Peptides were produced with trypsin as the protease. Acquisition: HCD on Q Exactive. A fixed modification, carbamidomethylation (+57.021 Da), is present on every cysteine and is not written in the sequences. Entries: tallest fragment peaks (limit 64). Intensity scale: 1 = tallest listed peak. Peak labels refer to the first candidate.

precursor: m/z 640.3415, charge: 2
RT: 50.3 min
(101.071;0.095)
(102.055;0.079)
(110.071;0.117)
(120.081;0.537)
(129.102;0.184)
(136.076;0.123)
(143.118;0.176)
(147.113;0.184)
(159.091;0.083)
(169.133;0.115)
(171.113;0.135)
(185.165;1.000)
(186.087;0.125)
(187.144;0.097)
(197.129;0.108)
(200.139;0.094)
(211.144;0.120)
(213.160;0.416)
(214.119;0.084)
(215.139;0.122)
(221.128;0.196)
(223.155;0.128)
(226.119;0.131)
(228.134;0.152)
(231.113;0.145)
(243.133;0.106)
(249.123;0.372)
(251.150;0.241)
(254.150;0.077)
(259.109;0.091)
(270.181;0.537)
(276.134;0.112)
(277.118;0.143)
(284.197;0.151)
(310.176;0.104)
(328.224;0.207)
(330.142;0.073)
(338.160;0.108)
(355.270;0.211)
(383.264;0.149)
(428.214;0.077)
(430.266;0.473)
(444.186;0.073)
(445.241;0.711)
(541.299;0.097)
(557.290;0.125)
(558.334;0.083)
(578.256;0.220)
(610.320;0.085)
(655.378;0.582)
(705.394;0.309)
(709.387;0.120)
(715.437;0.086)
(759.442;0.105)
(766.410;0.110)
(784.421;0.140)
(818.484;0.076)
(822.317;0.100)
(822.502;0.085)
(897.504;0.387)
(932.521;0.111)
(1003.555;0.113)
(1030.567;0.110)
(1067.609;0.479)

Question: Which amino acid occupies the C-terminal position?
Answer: Lysine, written K.

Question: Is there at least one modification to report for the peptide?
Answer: No, nothing to report.

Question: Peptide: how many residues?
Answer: It contains 11 residues.

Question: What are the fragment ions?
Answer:
147.11	y1 +K
430.27	y4 +PSV
705.39	y6 +FQ
818.48	y7 +I
932.52	y8 +N
1003.56	y9 +A
277.12	b2 +EF
129.10	y1-H2O
541.30	y5-NH3
259.11	b2-H2O
330.14	b3-H2O
444.19	b4-H2O
102.06	a1
249.12	a2
101.07	imm Q
120.08	imm F

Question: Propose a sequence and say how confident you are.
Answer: EFANIFQPSVK 90%
Looks chimeric with: VIGILEPLPSNK (2+, m/z 640.38): b2 213.16, b3 270.18, b4 383.26, y4 445.24, y6 655.38, y7 784.42, y8 897.50, y10 1067.61